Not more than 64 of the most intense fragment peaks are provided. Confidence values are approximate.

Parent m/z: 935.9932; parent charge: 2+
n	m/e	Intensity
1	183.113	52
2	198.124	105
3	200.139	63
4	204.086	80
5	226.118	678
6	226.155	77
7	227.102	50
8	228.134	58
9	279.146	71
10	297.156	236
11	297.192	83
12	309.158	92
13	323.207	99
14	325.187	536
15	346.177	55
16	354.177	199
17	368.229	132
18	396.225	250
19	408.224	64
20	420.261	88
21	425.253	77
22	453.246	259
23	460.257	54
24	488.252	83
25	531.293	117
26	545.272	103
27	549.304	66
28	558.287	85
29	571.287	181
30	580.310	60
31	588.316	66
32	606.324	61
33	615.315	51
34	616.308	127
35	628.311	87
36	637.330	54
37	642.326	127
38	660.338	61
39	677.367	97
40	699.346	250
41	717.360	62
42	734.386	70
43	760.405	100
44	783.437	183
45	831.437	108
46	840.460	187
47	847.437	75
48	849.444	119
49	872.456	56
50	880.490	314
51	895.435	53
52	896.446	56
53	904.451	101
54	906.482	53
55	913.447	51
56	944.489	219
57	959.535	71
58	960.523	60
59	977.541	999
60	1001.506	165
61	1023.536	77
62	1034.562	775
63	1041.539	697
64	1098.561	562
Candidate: (cam)-APQVYTIPPPKEQM(ox)AK
Probability correct: 60%
Could also be: another sequence or form (confidence 40%)
Neutral mass: 1869.972 Da
Labelled peaks: {"y7": 847.437, "y8": 944.489, "y9": 1041.539, "b2": 226.118, "b3": 354.177, "b4": 453.246, "b5": 616.308, "b6": 717.360, "y2-H2O": 200.139, "y5-CH4SO": 558.287, "y7-CH4SO": 783.437, "y8-CH4SO": 880.490, "y9-CH4SO": 977.541, "y9-H2O": 1023.536, "b6-H2O": 699.346, "a2": 198.124, "a4": 425.253, "a5": 588.316, "PPK internal": 323.207, "PQV internal": 325.187, "PPPK internal": 420.261, "PQVY internal": 488.252, "PPPKE internal": 549.304, "PPKEQ internal": 580.310, "PPPKEQ internal": 677.367}

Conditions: Digestion protease: trypsin. Acquisition details: instrument Q Exactive, fragmentation HCD.